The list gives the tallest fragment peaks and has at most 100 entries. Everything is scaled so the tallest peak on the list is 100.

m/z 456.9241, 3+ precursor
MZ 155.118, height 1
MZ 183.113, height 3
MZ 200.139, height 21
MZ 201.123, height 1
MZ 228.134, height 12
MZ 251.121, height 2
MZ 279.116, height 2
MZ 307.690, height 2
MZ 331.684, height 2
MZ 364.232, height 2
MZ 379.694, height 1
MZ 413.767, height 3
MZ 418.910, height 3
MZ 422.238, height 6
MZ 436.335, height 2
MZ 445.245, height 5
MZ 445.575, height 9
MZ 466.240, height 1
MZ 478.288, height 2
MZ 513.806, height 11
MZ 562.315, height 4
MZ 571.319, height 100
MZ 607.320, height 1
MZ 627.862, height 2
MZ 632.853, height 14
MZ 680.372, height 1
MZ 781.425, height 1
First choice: NLDAEVIRPVSR (confidence 0.99)
PTMs: none; Calculated mass: 1367.7521 Da; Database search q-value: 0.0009; Observed mass: 1367.750 Da; Residues the ladder does not order: R8-R12
Marked peaks: a2 200.139 | b2 228.134 | y5^2 307.690 | y6^2 364.232 | y7^2 413.767 | y11^3 418.910 | y8^2 478.288 | y9^2 513.806 | y10-H2O^2 562.315 | y10^2 571.319 | y11^2 627.862

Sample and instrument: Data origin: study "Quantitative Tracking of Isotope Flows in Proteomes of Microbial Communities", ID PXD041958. The sample: organism: acid mine drainage microbial community; material: biofilm; time: time point 0; setting: laboratory bioreactor, 40 °C, aerobic. The peptides result from digestion with trypsin. MS/MS on LTQ Orbitrap Velos, fragmentation by CID.